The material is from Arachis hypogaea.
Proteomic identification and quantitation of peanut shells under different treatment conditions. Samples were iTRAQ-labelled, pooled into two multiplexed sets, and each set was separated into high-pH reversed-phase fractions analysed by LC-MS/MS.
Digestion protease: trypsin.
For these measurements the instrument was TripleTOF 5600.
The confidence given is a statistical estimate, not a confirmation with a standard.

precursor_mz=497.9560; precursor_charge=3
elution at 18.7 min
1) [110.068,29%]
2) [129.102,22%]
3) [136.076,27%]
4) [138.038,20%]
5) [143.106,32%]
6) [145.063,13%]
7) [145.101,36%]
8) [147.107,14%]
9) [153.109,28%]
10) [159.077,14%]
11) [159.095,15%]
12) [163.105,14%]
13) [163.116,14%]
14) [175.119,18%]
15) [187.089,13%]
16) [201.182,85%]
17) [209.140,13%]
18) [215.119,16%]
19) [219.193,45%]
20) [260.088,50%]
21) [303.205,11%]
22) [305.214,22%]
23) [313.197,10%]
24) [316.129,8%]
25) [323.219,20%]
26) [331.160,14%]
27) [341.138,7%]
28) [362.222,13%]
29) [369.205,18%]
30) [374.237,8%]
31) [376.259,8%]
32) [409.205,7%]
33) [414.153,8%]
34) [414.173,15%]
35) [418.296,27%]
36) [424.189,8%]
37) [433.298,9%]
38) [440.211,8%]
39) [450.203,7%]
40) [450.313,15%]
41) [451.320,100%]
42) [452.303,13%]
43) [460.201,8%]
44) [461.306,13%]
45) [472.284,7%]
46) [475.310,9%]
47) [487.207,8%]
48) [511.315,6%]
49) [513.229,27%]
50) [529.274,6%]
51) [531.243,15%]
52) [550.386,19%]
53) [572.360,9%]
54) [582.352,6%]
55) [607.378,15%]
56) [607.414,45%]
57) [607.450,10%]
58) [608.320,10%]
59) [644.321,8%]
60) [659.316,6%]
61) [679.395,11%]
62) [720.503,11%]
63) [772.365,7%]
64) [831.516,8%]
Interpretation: SGDVTALQIGVK[iTRAQ8plex]
How sure: 0.99
Modified residues: an iTRAQ 8-plex tag on K12; Elemental formula: C58[13C]7H114N17[15N]O21; Error: -10.0 ppm; Share of listed intensity explained: 30%; Backbone bonds with an ion: 9 of 11; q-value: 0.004; Protein: peptidylprolyl isomerase (Ahy_A04g019837, A0A445DGQ0); Residues: 23-34; Taxon: Arachis hypogaea; Residues the ladder does not order: S1-G2, V4-T5
Peak identities:
b2 145.063
b3 260.088
intact tag 305.214
b4-H2O 341.138
y1 451.320
b5 460.201
b6-H2O 513.229
b6 531.243
y2 550.386
y3 607.414
b7 644.321
y4 720.503
b8 772.365
y5-NH3 831.516